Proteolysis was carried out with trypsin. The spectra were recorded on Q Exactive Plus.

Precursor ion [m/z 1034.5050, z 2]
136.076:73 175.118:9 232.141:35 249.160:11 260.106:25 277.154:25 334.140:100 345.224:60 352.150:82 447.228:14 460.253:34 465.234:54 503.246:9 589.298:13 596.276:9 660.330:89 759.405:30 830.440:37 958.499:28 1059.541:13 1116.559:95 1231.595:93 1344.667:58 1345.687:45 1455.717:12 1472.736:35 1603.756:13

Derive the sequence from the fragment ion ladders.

Taking the precursor at m/z 1034.5050 with its charge of 2+, we get a neutral mass of 2066.995 Da.

Take water plus a proton (19.018) as the start and read the y series from the C-terminus:
y1 175.118: +156.100 = R
y2 232.141: +57.023 = G
y3 345.224: +113.083 = L/I
y4 460.253: +115.029 = D
y5 589.298: +129.045 = E
y6 660.330: +71.032 = A
y7 759.405: +99.075 = V
y8 830.440: +71.035 = A
y9 958.499: +128.059 = Q
y10 1059.541: +101.042 = T
y11 1116.559: +57.018 = G
y12 1231.595: +115.036 = D
y13 1344.667: +113.072 = L/I
y14 1472.736: +128.069 = Q
From the last y ion to the whole peptide (MH+): 595.27 = a gap, left open

Take a proton (1.007) as the start and read the b series from the N-terminus:
b ion 352.150: +351.143 = a gap, left open
b ion 465.234: +113.084 = L/I
b ion 596.276: +131.042 = M

The steps fix <351.143>LMQLDGTQAVAEDLGR, where a mass stands for residues that they leave open. L stands for leucine or isoleucine, which have the same mass.

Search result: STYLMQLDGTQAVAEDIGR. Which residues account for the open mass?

351.143 = STY (calculated 351.143)
Total: 2066.994 Da calculated, 2066.995 Da from the precursor.

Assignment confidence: almost certain, 99%
Peak assignments: 175.118 (y1); 232.141 (y2); 345.224 (y3); 460.253 (y4); 589.298 (y5); 660.330 (y6); 759.405 (y7); 830.440 (y8); 958.499 (y9); 1059.541 (y10); 1116.559 (y11); 1231.595 (y12); 1344.667 (y13); 1472.736 (y14); 1603.756 (y15); 352.150 (b3); 465.234 (b4); 596.276 (b5); 1455.717 (y14-NH3); 334.140 (b3-H2O); 447.228 (b4-H2O); 249.160 (internal YL-CO); 260.106 (internal MQ); 277.154 (internal YL); 136.076 (imm. Y)